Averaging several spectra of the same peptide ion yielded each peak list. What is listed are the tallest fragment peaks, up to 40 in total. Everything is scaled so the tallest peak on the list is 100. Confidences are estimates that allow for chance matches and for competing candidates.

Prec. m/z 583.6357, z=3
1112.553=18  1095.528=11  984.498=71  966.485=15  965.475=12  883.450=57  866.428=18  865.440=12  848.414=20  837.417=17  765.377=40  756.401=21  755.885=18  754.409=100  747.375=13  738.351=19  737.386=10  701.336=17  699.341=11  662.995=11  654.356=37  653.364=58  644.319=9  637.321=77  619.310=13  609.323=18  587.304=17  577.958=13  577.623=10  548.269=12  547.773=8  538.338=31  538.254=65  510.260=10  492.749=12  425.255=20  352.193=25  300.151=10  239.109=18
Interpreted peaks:
239.109 b2
300.151 int(LGE)
352.193 b3
425.255 y3
492.749 y8++
510.260 a5
538.254 b5
538.338 y4
547.773 y9-H2O++
548.269 y9-NH3++
577.623 p-H2O+++
577.958 p-H2O+++ isotope
609.323 a6
619.310 b6-H2O
637.321 b6
653.364 y5
699.341 y12++
737.386 y6-NH3
754.409 y6
755.885 y13++
765.377 b7
848.414 b8-H2O
865.440 y7-H2O
866.428 b8
883.450 y7
966.485 y8-H2O
984.498 y8
1095.528 y9-NH3
1112.553 y9
Candidate peptides: {"THLGEVQTETDLHIR": "almost certain, 99%"}
PTMs: none | Elemental formula: C74H121N23O26 | Calculated mass: 1747.8853 Da

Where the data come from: The origin of the sample is Zea mays. Precursors were fragmented using CID.